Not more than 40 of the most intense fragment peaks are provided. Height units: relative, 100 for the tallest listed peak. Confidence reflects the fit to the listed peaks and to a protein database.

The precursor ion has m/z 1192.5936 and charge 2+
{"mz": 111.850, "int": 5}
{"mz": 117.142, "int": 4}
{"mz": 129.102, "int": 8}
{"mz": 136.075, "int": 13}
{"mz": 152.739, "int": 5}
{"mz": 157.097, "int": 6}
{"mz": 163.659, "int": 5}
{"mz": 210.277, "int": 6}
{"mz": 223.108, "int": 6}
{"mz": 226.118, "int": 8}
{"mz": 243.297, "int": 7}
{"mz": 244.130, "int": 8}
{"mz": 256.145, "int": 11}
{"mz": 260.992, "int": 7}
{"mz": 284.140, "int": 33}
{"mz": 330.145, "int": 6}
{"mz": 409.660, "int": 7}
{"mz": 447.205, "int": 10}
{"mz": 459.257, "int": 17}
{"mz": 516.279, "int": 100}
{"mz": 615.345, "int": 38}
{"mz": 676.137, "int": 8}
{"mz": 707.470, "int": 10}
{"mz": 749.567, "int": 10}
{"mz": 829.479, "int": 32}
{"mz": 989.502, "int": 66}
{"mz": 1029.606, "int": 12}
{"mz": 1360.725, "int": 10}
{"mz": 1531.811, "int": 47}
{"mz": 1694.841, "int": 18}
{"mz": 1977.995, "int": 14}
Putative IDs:
  GVSYPWYGNTTETVTLVGPTNK (prob. 99%)
Mods: none; Chemical formula: C108H162N26O35; Calculated monoisotopic mass: 2383.1696 Da; Matched intensity: 81%; Bond coverage: 10 of 21; Protein's organism: Homo sapiens; Observed mass: 2383.173 Da; Stretches of unproven order: G1-V2, P5-Y7, G8-N9, T10-E12, T13-V14, T15-L16, P19-K22
Peak assignments:
y4 459.257
y5 516.279
y6 615.345
y8 829.479
y10 1029.606
y13 1360.725
y15 1531.811
y18 1977.995
y18^2 989.502
b2 157.097
b3 244.130
b3-18 226.118
a2 129.102
PW-28 internal 256.145
PW internal 284.140
YPW internal 447.205
immonium Y 136.075

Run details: The sample originates from Homo sapiens. Peptides were fragmented with HCD.